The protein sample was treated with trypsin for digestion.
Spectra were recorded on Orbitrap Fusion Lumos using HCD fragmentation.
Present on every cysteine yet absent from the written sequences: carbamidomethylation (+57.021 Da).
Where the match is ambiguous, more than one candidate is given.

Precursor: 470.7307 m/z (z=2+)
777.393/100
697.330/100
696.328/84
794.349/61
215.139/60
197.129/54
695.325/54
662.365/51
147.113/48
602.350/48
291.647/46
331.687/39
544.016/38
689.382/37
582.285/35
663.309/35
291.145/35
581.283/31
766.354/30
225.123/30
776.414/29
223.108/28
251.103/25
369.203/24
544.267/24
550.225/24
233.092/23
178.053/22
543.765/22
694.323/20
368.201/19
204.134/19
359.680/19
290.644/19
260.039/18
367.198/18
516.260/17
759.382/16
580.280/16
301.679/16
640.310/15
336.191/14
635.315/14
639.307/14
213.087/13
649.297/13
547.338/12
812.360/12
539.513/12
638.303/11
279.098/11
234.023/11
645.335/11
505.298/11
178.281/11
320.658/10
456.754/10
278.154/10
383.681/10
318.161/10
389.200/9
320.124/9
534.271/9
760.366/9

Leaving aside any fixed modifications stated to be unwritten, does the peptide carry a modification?
Negative.

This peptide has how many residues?
The peptide is 7 residues long.

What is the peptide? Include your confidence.
YDDRLMK (confidence 99%)

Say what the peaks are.
y1 at 147.113; a2 at 251.103; y2 at 278.154; b2 at 279.098; y5^2 at 331.687; y6^2 at 389.200; internal-DRLM at 516.260; y4 at 547.338; b4 at 550.225; a5 at 635.315; y5-17 at 645.335; y5 at 662.365; b5 at 663.309; y6-18 at 759.382; y6-17 at 760.366; a6 at 766.354; y6 at 777.393; b6 at 794.349

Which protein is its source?
Uveal autoantigen with coiled-coil domains and ankyrin repeats (UACA, Q9BZF9, Homo sapiens), residues 34 to 40 (shared; other genes: 1).

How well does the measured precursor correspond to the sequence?
The m/z should be 470.7315 in theory, so the error is -1.7 ppm.

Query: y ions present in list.
y1, y2, y4, y5 and y6.